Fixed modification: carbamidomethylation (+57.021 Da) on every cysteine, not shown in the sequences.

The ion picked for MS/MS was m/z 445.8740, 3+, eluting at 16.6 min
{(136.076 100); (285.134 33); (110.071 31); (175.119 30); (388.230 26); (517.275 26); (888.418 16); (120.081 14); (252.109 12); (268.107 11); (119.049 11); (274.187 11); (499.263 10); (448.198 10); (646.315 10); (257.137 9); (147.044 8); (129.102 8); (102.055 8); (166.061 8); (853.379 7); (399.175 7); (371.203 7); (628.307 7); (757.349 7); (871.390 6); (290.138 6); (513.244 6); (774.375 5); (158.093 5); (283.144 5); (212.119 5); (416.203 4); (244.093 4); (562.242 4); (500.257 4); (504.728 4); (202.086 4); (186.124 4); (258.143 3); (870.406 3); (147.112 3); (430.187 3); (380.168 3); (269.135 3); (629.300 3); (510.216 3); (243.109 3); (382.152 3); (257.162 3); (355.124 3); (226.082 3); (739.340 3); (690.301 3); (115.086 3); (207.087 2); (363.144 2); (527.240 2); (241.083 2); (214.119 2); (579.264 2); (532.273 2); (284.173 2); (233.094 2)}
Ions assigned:
| m/z | ion |
|---|---|
| 102.055 | imm(E) |
| 110.071 | imm(H) |
| 120.081 | imm(F) |
| 136.076 | imm(Y) |
| 158.093 | y1-NH3 |
| 175.119 | y1 |
| 186.124 | internal NV-CO |
| 214.119 | internal NV |
| 226.082 | internal EN-H2O |
| 243.109 | internal NQ |
| 244.093 | internal EN |
| 252.109 | internal HN |
| 257.162 | y2-NH3 |
| 274.187 | y2 |
| 283.144 | a2 |
| 285.134 | internal FH |
| 371.203 | y3-NH3 |
| 380.168 | internal HNQ |
| 388.230 | y3 |
| 399.175 | internal FHN |
| 430.187 | b3-H2O |
| 448.198 | b3 |
| 499.263 | y4-H2O |
| 504.728 | y8-NH3²⁺ |
| 513.244 | y8²⁺ |
| 517.275 | y4 |
| 527.240 | internal FHNQ |
| 562.242 | b4 |
| 628.307 | y5-H2O |
| 646.315 | y5 |
| 690.301 | b5 |
| 757.349 | y6-NH3 |
| 774.375 | y6 |
| 870.406 | y7-H2O |
| 871.390 | y7-NH3 |
| 888.418 | y7 |
Sequences that fit:
1. YFHNQEENVR [confident]
Modifications: none
Formula: C58H82N18O19
Calculated mass: 1334.6004 Da
Mass error: -0.1 ppm
Explained intensity: 77%
Bonds covered: 8 of 9
Precursor neutral mass: 1334.600 Da
Residues the ladder does not order: Y1-F2

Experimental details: Sample details: run type: standard. Precursor fragmentation: HCD. The sample consists of synthetic peptides.